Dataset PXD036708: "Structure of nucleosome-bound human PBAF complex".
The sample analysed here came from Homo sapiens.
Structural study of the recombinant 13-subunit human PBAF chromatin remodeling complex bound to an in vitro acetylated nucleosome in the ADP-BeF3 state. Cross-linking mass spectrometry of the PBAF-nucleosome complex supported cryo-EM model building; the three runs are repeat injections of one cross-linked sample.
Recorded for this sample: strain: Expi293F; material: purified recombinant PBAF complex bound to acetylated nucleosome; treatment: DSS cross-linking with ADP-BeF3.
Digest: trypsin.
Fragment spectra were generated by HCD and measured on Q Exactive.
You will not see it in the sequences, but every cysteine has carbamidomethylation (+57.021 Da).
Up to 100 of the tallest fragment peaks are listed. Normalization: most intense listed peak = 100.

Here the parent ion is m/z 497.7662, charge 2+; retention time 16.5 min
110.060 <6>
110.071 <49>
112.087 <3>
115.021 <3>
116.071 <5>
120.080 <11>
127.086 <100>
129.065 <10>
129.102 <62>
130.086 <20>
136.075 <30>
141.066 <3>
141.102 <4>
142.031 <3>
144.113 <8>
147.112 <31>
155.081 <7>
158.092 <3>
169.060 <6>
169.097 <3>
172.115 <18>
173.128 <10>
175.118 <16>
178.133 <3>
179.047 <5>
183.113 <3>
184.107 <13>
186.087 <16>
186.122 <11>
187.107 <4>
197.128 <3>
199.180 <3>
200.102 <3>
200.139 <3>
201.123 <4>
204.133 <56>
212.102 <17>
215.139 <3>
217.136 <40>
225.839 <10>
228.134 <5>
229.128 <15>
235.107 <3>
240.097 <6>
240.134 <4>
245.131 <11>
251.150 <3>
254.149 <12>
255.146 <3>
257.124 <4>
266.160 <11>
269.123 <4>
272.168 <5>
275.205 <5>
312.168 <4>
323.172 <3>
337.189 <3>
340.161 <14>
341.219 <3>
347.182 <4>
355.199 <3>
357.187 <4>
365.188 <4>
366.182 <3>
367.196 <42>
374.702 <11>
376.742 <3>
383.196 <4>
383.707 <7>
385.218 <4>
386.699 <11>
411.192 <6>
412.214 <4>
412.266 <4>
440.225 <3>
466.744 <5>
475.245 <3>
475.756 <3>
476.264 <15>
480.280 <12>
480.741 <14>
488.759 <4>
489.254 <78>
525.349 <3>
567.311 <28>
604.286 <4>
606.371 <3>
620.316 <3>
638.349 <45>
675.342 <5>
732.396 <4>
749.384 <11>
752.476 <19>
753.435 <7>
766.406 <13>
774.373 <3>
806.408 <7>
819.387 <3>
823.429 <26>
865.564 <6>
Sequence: (carb)-KGQASLYGK - 45% / K(carb)GQASLYGK - 45%
Protein's organism: Homo sapiens
Ions assigned for the first candidate: 489.254 (p-NH3^2) | 129.102 (y1-H2O) | 204.133 (y2) | 638.349 (y6) | 367.196 (y3) | 147.112 (y1) | 136.075 (immonium Y) | 567.311 (y5) | 823.429 (y8) | 130.086 (y1-NH3) | 212.102 (b2-NH3) | 186.087 (int. GQ) | 229.128 (b2) | 340.161 (b3-NH3) | 766.406 (y7) | 480.280 (y4) | 374.702 (y7-H2O^2) | 186.122 (y2-H2O) | 749.384 (y7-NH3) | 173.128 (int. SL-CO) | 144.113 (a1) | 806.408 (y8-NH3) | 383.707 (y7^2) | 257.124 (int. GQA) | 201.123 (int. SL) | 187.107 (y2-NH3) | 488.759 (p-H2O^2) | 412.214 (y8^2) | 357.187 (b3) | 158.092 (int. GQ-CO) | 200.102 (int. QA) | 774.373 (b7-NH3) | 183.113 (int. SL-H2O)